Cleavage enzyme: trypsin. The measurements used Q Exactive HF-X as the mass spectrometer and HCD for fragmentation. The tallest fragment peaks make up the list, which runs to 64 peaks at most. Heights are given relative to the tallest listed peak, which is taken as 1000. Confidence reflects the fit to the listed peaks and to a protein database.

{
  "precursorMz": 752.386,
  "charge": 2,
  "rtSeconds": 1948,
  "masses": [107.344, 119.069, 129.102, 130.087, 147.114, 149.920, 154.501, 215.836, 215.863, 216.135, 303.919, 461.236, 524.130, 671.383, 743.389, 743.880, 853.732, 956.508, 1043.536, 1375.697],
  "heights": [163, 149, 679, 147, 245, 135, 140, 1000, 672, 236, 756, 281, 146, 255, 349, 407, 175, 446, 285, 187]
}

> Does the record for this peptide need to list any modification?
No reportable modification.

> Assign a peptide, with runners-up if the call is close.
KSSTGSPTSPINAEK, probability 0.99

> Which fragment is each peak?
147.11 y1; 671.38 y6; 956.51 y9; 1375.70 y14; 216.14 b2; 461.24 b5; 1043.54 b11; 129.10 y1-H2O; 130.09 y1-NH3; 743.39 precursor-H2O^2; 743.88 precursor-NH3^2

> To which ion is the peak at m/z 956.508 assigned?
Ion y9 is the peak at m/z 956.508: the last 9 residues (PTSPINAEK), charge 1+.

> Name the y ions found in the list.
y1, y6, y9 and y14.